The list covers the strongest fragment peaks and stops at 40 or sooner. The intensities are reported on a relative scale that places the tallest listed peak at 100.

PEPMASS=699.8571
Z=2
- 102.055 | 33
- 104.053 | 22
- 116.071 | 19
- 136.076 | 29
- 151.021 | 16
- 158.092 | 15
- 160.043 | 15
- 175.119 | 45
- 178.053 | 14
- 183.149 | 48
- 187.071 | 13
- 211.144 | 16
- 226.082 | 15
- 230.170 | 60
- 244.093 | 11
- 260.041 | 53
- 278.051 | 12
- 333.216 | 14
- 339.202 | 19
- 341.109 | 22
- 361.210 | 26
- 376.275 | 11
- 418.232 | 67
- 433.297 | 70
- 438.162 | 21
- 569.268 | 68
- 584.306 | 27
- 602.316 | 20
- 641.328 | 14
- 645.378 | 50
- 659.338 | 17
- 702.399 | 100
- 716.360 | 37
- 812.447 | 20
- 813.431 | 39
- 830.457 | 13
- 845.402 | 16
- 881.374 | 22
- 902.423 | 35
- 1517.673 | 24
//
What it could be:
* ENDPIQGPDGK(+229.16) - 99%
Calculated mass: 1397.6990 Da | Precursor mass error: +0.5 ppm | Intensity explained: 41% | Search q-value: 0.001 | Protein: Serine protease inhibitor Kazal-type 5 (SPINK5, Q9NQ38) | Organism: Homo sapiens | Measured neutral mass: 1397.700 Da | Order not shown by the fragments: E1-N2, D3-I5, P8-D9
Peak assignments: 102.06 (a1), 226.08 (b2-H2O), 230.17 (tag ion), 244.09 (b2), 339.20 (int. PIQ), 341.11 (b3-H2O), 376.28 (y1), 433.30 (y2), 438.16 (b4-H2O), 645.38 (y4), 702.40 (y5), 812.45 (y6-H2O), 813.43 (y6-NH3), 830.46 (y6)

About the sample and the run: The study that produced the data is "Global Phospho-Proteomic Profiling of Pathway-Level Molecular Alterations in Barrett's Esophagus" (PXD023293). The origin of the sample is Homo sapiens. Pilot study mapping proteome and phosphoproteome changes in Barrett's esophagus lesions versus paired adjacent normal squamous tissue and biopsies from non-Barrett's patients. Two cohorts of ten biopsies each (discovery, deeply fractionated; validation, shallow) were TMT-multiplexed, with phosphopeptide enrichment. Experimental condition: material: esophageal biopsy; multiplexed: Barrett's esophagus, paired adjacent normal and non-Barrett's control biopsies. Cleavage enzyme: trypsin. Measured on Q Exactive HF-X. The software merged each recognised isotope cluster into one peak at charge 1.